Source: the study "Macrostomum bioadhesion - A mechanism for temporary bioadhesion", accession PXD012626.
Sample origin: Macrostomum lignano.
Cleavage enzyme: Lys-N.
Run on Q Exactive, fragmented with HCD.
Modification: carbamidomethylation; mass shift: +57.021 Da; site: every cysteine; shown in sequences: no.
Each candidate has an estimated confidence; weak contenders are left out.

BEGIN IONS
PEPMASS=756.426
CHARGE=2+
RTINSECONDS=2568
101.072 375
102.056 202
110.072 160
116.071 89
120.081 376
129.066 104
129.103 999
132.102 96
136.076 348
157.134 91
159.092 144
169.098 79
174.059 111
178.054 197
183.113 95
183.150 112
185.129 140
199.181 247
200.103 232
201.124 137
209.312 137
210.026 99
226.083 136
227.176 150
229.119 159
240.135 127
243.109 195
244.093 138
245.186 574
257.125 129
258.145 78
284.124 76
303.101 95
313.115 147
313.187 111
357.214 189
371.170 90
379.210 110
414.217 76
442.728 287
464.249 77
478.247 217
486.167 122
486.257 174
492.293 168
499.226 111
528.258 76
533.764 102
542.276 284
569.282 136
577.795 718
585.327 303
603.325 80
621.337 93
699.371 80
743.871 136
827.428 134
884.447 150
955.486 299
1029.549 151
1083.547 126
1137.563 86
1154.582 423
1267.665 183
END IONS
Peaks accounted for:
| m/z | ion |
|---|---|
| 132.102 | y1 |
| 245.186 | y2 |
| 258.145 | b2 |
| 357.214 | b3 |
| 486.257 | b4 |
| 585.327 | b5 |
| 699.371 | b6 |
| 827.428 | b7 |
| 414.217 | b7^2 |
| 884.447 | b8 |
| 442.728 | b8^2 |
| 955.486 | b9 |
| 478.247 | b9^2 |
| 1083.547 | b10 |
| 542.276 | b10^2 |
| 1154.582 | b11 |
| 577.795 | b11^2 |
| 1267.665 | b12 |
| 227.176 | y2-18 |
| 240.135 | b2-18 |
| 533.764 | b10-17^2 |
| 1137.563 | b11-17 |
| 569.282 | b11-17^2 |
| 129.066 | int. GA |
| 157.134 | int. AL-28 |
| 185.129 | int. AL |
| 200.103 | int. AQ |
| 201.124 | int. EV-28 |
| 229.119 | int. EV |
| 243.109 | int. NQ |
| 257.125 | int. QGA |
| 313.187 | int. QAL |
| 371.170 | int. NQGA |
| 101.072 | imm Q |
| 102.056 | imm E |
Putative IDs:
* KEVEVNQGAQALLL 99%
Formula: C66H114N18O22; Monoisotopic mass: 1510.8355 Da; Explained intensity: 59%; Backbone bonds with an ion: 12 of 13; Neutral mass: 1510.837 Da; Order taken from the database: K1-E2